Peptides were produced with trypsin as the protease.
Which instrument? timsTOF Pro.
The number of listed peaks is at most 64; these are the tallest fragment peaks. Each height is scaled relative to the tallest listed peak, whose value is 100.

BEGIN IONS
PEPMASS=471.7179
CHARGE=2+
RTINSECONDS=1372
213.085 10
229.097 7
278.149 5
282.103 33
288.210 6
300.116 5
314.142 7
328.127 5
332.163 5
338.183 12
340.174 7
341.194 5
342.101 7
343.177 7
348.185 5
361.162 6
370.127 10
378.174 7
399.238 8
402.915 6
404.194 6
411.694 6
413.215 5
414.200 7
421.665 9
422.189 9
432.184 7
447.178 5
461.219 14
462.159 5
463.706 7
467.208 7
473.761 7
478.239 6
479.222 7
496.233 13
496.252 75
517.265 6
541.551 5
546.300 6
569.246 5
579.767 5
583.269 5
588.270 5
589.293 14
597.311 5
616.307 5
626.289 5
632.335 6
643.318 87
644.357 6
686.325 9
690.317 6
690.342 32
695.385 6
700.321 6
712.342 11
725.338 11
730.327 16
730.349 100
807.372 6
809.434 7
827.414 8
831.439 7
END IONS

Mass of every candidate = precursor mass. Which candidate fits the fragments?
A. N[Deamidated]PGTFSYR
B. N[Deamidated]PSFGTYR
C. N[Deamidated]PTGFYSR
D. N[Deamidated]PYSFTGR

B

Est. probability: 99%
Peaks accounted for: 730.349 (y6+), 643.318 (y5+), 496.252 (y4+), 282.103 (b3-H2O+), 338.183 (y2+), 712.342 (y6-H2O+), 213.085 (b2+), 827.414 (y7+), 414.200 (y7++), 479.222 (y4-NH3+), 478.239 (y4-H2O+), 300.116 (b3+), 626.289 (y5-NH3+)